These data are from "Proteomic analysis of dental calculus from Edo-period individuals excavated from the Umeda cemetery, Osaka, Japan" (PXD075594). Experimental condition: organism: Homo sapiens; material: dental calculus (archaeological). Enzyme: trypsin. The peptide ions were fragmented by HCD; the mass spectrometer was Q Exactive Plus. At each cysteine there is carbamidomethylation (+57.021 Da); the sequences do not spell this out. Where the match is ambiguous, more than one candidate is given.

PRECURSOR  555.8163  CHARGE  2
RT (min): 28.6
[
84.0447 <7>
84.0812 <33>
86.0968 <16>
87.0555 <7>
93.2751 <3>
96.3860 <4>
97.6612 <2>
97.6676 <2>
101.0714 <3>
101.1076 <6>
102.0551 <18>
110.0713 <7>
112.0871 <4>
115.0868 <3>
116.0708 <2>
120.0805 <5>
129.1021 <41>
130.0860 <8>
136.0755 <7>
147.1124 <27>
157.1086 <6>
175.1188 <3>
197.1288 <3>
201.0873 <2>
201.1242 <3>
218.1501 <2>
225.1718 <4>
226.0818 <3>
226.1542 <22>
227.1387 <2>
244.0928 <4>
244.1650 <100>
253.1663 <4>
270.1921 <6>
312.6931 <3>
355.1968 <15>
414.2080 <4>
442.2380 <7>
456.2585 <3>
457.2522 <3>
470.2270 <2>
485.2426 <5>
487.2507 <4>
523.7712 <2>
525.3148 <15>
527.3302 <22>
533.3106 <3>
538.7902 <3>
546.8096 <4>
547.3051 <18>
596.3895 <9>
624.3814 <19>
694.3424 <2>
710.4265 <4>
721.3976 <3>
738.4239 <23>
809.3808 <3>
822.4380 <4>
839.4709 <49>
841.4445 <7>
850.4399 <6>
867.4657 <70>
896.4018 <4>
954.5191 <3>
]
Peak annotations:
147.11  y1 +K
244.17  y2 +P
487.25  y4 +NQ(+0.98)
841.44  y8
954.52  y9 +L
270.19  b2 +RL
525.31  b5 +PSA
624.38  b6 +V
312.69  b6^2
738.42  b7 +N
867.47  b8 +Q(+0.98)
129.10  y1-H2O
130.09  y1-NH3
226.15  y2-H2O
227.14  y2-NH3
355.20  y3-H2O
470.23  y4-NH3
253.17  b2-NH3
721.40  b7-NH3
850.44  b8-NH3
596.39  a6
710.43  a7
839.47  a8
546.81  parent-H2O^2
547.31  parent-NH3^2
244.09  int(NQ(+0.98))
84.08  imm K-NH3
86.10  imm L/I
87.06  imm N
101.11  imm K
112.09  imm R-NH3
Candidate: RLPSAVNQ(+0.98)PK
Confidence in the match: 99%
Error: -1.1 ppm | Share of listed intensity explained: 77% | Bonds covered: 7 of 9 | Measured neutral mass: 1109.618 Da